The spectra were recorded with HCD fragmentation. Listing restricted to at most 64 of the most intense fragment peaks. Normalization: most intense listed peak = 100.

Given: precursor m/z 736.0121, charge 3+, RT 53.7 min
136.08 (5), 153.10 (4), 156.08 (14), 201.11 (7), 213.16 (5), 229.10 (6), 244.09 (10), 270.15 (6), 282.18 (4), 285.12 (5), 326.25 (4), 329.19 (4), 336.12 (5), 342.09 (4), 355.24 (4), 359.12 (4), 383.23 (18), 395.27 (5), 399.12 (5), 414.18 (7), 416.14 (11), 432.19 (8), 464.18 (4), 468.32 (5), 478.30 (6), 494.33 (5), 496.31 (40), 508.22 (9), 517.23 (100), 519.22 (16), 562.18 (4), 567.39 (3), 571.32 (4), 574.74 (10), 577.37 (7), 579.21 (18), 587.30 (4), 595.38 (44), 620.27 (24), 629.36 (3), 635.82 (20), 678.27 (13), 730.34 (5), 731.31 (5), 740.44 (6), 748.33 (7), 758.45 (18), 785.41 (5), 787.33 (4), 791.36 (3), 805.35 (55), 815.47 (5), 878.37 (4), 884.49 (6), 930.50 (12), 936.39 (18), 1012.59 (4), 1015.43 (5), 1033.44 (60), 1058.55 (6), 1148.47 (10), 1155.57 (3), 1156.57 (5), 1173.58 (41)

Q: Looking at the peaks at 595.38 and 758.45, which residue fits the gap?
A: The spacing comes out at 163.07. That corresponds to tyrosine (Y), residue mass 163.06.

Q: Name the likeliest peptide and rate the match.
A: TPALIVYGDQDPMGQTSFEH
Posterior probability: 99%
Competing matches: none close

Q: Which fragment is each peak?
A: {"156.08": "y1+", "285.12": "y2+", "432.19": "y3+", "519.22": "y4+", "620.27": "y5+", "748.33": "y6+", "805.35": "y7+", "936.39": "y8+", "1033.44": "y9+", "517.23": "y9++", "1148.47": "y10+", "574.74": "y10++", "270.15": "b3+", "383.23": "b4+", "496.31": "b5+", "595.38": "b6+", "758.45": "b7+", "815.47": "b8+", "930.50": "b9+", "1058.55": "b10+", "1173.58": "b11+", "414.18": "y3-H2O+", "731.31": "y6-NH3+", "1015.43": "y9-H2O+", "508.22": "y9-H2O++", "478.30": "b5-H2O+", "577.37": "b6-H2O+", "740.44": "b7-H2O+", "1155.57": "b11-H2O+", "355.24": "a4+", "468.32": "a5+", "567.39": "a6+", "730.34": "parent-NH3+++", "201.11": "internal PM-CO", "213.16": "internal IV", "229.10": "internal PM", "244.09": "internal DQ", "282.18": "internal PAL", "326.25": "internal LIV", "336.12": "internal YGD", "359.12": "internal DQD", "395.27": "internal PALI", "416.14": "internal GDQD", "464.18": "internal YGDQ", "494.33": "internal PALIV", "136.08": "imm(Y)", "1156.57": "b11-H2O+ M+1"}

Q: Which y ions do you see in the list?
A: y1, y2, y3, y4, y5, y6, y7, y8, y9 and y10.

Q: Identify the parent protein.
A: Putative protein-lysine deacylase ABHD14B (ABHD14B, Q96IU4), residues 152 to 171.

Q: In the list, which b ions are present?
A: b3, b4, b5, b6, b7, b8, b9, b10 and b11.

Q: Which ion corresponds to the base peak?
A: m/z 517.23: y9++, the last 9 residues (PMGQTSFEH), charge 2+.